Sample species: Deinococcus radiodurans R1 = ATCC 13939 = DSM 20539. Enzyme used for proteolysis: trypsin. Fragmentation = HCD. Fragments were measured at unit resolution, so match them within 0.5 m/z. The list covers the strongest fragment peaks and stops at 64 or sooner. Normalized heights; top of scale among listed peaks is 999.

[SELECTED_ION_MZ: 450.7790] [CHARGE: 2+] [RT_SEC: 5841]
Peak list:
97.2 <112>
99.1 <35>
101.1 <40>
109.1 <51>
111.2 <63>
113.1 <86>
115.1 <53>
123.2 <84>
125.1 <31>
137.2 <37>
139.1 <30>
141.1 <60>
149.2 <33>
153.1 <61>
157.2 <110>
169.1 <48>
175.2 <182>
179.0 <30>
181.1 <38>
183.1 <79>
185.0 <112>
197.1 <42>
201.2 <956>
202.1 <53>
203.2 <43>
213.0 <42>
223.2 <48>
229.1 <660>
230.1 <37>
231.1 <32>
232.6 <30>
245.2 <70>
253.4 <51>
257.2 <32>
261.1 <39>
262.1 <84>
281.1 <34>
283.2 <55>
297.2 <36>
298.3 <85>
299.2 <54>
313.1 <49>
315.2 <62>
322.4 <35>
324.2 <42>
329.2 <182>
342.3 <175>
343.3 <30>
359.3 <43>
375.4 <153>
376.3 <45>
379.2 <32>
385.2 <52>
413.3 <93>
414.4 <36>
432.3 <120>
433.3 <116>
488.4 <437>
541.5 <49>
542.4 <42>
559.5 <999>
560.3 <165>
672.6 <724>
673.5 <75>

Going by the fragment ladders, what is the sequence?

Since the precursor at m/z 450.7790 has charge 2+, its neutral mass is 899.543 Da.

y ions in order from the C-terminus, measured from water plus a proton (19.018):
y1 175.2: +156.2 = R
y2 262.1: +86.9 = S
y3 375.4: +113.3 = L/I
y4 488.4: +113.0 = L/I
y5 559.5: +71.1 = A
y6 672.6: +113.1 = L/I
The gap from the last y ion to the whole peptide (MH+) is 228.0, which corresponds to possibly D + L/I, or E + V, or M + P, or N + N

Reading the b ions from the N-terminus, with a proton (1.007) as the start:
b2 229.1: +228.1 = possibly D + L/I, or E + V, or M + P, or N + N
b3 342.3: +113.2 = L/I
b4 413.3: +71.0 = A

These steps get as far as <228.1>LALLSR, leaving the gaps open. Mass does not tell L from I, so L stands for either.

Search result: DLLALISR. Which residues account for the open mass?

228.1 Da is DL, whose residues add up to 228.111.
The whole peptide comes to 899.544 Da, against 899.543 measured.

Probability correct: 0.99
Annotated peaks:
- y1, 175.2
- y2, 262.1
- y3, 375.4
- y4, 488.4
- y5, 559.5
- y6, 672.6
- b2, 229.1
- b3, 342.3
- b4, 413.3
- y1-H2O, 157.2
- y2-NH3, 245.2
- b3-H2O, 324.2
- a2, 201.2
- y3+i, 376.3
- b4+i, 414.4
- y5+i, 560.3
- y6+i, 673.5